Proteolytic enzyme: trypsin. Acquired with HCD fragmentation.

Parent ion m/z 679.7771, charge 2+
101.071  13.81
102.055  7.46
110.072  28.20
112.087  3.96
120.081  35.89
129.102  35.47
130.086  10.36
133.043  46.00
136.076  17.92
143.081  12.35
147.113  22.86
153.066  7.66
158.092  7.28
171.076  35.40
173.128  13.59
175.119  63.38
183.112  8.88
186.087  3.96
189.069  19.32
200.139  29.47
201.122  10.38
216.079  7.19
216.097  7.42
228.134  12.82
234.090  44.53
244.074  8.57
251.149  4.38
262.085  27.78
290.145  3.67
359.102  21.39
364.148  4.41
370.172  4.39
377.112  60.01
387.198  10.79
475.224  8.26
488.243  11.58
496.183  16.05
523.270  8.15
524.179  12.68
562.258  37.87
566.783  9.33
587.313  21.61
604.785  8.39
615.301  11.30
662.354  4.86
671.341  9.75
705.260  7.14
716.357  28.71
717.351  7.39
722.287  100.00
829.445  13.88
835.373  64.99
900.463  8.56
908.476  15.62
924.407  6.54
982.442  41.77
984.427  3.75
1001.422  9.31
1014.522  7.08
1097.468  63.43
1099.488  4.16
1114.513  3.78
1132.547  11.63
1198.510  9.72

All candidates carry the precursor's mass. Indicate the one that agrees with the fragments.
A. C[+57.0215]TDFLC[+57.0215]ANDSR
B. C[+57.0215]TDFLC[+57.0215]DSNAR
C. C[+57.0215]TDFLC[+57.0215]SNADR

C - C[+57.0215]TDFLC[+57.0215]SNADR. Looking at matched b and y ions, we get 10 for A, 10 for B and 12 for C.

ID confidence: firm, 99%
Interpreted peaks: 112.087 Imm-R-NH3, 120.081 Imm-F, 133.043 a1, 158.092 y1-NH3, 175.119 y1, 186.087 internal-NA, 234.090 a2, 244.074 b2-H2O, 262.085 b2, 290.145 y2, 359.102 b3-H2O, 364.148 internal-TDF, 377.112 b3, 475.224 y4, 496.183 a4, 524.179 b4, 562.258 y5, 705.260 y6-NH3, 722.287 y6, 835.373 y7, 982.442 y8, 1097.468 y9, 1198.510 y10